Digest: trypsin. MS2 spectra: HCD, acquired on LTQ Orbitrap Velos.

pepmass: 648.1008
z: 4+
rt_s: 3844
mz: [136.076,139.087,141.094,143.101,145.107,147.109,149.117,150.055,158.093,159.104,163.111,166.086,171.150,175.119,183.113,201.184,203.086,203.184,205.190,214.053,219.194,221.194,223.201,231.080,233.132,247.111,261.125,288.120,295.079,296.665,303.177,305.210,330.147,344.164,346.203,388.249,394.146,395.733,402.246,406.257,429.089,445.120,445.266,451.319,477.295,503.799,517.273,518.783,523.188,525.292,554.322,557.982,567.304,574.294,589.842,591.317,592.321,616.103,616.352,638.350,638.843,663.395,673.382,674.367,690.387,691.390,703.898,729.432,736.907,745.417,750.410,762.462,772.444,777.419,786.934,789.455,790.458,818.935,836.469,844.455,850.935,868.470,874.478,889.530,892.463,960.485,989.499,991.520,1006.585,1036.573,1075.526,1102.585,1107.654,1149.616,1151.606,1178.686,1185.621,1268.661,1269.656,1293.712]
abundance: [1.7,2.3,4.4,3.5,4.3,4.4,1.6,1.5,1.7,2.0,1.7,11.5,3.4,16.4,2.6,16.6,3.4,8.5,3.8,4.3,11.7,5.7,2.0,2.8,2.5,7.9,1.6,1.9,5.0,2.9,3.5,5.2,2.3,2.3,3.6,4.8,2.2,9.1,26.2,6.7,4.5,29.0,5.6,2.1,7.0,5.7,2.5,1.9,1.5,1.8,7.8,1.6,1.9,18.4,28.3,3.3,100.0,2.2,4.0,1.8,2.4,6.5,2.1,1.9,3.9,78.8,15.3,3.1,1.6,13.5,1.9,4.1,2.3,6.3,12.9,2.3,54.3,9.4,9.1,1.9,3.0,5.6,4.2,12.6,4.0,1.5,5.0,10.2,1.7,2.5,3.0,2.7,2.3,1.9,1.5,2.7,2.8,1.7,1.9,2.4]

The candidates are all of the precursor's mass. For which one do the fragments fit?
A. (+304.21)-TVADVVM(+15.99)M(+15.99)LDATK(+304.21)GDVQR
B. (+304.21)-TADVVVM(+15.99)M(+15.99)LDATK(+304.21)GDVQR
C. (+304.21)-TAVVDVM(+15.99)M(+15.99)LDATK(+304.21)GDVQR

Candidate B. Looking at matched b and y ions, we get 20 for A, 22 for B and 20 for C.

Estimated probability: 99%
Fragment annotation: [(158.09, "y1-NH3+"), (175.12, "y1+"), (233.13, "internal-M(+15.99)L-CO"), (247.11, "internal-VM(+15.99)"), (261.13, "internal-M(+15.99)L"), (288.12, "internal-DAT"), (295.08, "internal-M(+15.99)M(+15.99)"), (303.18, "y2+"), (305.21, "cleaved tag"), (394.15, "internal-VM(+15.99)M(+15.99)"), (402.25, "y3+"), (406.26, "b1+"), (477.30, "b2+"), (503.80, "y6++"), (517.27, "y4+"), (523.19, "internal-M(+15.99)M(+15.99)LD"), (554.32, "y7++"), (574.29, "y5+"), (589.84, "y8++"), (592.32, "b3+"), (638.35, "y9-H2O++"), (638.84, "y9-NH3++"), (663.40, "a4+"), (673.38, "b4-H2O+"), (691.39, "b4+"), (703.90, "y10++"), (745.42, "y11-CH4SO++"), (762.46, "a5+"), (772.44, "b5-H2O+"), (777.42, "y11++"), (790.46, "b5+"), (818.94, "y12-CH4SO++"), (850.94, "y12++"), (889.53, "b6+"), (1006.59, "y6+"), (1036.57, "b7+"), (1107.65, "y7+"), (1178.69, "y8+"), (1293.71, "y9+")]